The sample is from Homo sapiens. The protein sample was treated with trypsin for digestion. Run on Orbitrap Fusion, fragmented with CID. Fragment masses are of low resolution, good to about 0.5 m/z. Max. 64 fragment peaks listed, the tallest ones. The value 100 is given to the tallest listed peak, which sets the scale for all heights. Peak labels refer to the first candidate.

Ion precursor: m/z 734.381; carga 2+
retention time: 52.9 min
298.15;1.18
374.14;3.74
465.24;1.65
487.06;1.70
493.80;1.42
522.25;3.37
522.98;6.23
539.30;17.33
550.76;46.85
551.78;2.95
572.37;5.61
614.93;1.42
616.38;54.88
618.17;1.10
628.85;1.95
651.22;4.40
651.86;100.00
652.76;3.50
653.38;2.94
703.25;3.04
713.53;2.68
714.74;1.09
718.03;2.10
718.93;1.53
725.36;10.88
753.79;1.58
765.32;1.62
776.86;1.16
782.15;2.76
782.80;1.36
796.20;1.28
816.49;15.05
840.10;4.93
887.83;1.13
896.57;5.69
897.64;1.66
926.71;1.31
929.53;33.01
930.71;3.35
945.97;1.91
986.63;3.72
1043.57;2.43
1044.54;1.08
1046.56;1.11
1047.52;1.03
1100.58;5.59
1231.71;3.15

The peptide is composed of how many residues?
It contains 12 residues.

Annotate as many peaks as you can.
y6 539.30, y9 896.57, b3 572.37, b5 816.49, b6 929.53, b7 986.63, b8 1043.57, b9 1100.58, b10 1231.71, precursor-H2O 2+ 725.36, y9 M+1 897.64, b6 M+1 930.71, b8 M+1 1044.54

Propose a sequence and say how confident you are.
  [TMT6plex]-VNEMIIGGGMAF 0.99

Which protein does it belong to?
Phosphoglycerate kinase 1 (PGK1, P00558), residues 231 to 242.

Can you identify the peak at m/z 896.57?
m/z: 896.57 | Ion: y9 | Description: the last 9 residues (MIIGGGMAF), charge 1+

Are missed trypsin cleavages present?
Missed sites: 0.

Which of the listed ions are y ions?
y6 and y9.